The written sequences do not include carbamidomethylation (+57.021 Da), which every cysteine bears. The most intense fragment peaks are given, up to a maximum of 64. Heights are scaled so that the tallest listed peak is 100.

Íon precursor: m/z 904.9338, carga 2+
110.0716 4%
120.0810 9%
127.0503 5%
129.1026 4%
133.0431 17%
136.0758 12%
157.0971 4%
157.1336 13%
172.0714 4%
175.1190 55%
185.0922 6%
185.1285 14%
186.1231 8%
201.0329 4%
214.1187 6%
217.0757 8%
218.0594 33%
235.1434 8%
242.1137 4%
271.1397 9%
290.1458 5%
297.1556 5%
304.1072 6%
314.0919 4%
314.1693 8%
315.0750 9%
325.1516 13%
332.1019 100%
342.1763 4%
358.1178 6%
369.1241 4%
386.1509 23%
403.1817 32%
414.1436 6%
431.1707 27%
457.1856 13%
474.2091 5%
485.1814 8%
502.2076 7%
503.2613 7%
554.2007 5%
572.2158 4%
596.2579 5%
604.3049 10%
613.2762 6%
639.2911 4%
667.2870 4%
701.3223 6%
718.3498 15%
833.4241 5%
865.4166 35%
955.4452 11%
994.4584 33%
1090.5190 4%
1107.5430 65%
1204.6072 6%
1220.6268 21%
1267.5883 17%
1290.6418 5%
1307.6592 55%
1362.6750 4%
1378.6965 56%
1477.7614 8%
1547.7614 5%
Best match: CGNVASILEFNTVNDR
Confidence: near certain, 99%
Elemental formula: C75H121N23O27S | Mass error: +0.4 ppm | Share of listed intensity explained: 71% | Bonds covered: 13 of 15 | Observed mass: 1807.853 Da
Peak assignments: F immonium = 120.0810, a1 = 133.0431, int. GN = 172.0714, y1 = 175.1190, int. NV-CO = 186.1231, int. NV = 214.1187, b2 = 218.0594, int. GNV = 271.1397, y2 = 290.1458, a3 = 304.1072, b3-H2O = 314.0919, b3-NH3 = 315.0750, b3 = 332.1019, int. GNVA = 342.1763, b4-NH3 = 414.1436, b4 = 431.1707, a5 = 474.2091, b5-NH3 = 485.1814, b5 = 502.2076, y4 = 503.2613, b6-NH3 = 572.2158, y5 = 604.3049, y6-NH3 = 701.3223, y6 = 718.3498, y7 = 865.4166, y8 = 994.4584, y9-NH3 = 1090.5190, y9 = 1107.5430, y10 = 1220.6268, y11-NH3 = 1290.6418, y11 = 1307.6592, y12 = 1378.6965, y13 = 1477.7614

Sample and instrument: Species listed for the study: Spodoptera frugiperda and Trichoplusia ni. Enzymatic digestion was performed using trypsin. Peaks come from MaxQuant's processed lists, in which most multiply charged fragments are given as 1+.